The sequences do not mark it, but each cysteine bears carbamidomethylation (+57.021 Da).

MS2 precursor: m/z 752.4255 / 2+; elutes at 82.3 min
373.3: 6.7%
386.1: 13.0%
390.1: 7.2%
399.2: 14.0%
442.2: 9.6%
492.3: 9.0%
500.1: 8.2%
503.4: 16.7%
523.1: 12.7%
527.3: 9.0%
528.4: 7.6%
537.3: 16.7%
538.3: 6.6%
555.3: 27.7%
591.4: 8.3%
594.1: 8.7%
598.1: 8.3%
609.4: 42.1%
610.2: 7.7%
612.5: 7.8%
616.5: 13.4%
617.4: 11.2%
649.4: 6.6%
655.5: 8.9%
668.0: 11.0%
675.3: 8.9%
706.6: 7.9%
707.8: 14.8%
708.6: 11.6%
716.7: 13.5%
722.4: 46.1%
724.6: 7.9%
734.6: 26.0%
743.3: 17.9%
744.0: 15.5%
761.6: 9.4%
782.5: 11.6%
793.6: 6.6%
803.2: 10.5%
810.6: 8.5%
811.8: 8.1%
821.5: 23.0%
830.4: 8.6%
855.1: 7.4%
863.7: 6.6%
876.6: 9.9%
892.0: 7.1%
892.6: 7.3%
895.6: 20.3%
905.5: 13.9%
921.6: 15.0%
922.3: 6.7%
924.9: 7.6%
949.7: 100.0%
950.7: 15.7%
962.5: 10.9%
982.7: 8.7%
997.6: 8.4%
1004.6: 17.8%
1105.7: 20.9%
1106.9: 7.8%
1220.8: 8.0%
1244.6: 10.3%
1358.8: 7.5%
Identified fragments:
609.4: y5
722.4: y6
821.5: y7
892.6: y8
949.7: y9
1105.7: y11
1220.8: y12
399.2: b4
555.3: b6
612.5: b7
782.5: b9
895.6: b10
982.7: b11
1244.6: b13
591.4: y5-H2O
537.3: b6-H2O
655.5: a8
743.3: p-H2O++
950.7: y9 isotope
1106.9: y11 isotope
Rank 1: LGLDGVGAVLSFDIK (prob. 99%)
Modified residues: none; Precursor error: +1.3 ppm; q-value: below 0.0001; Order taken from the database: L1-L3, G5-V6, F12-D13, I14-K15

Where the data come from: Species sampled: Cutibacterium granulosum DSM 20700. The peptides come from proteins digested with trypsin. How were the spectra acquired? On Orbitrap Fusion Lumos, using CID. Fragment tolerance: 0.5 m/z.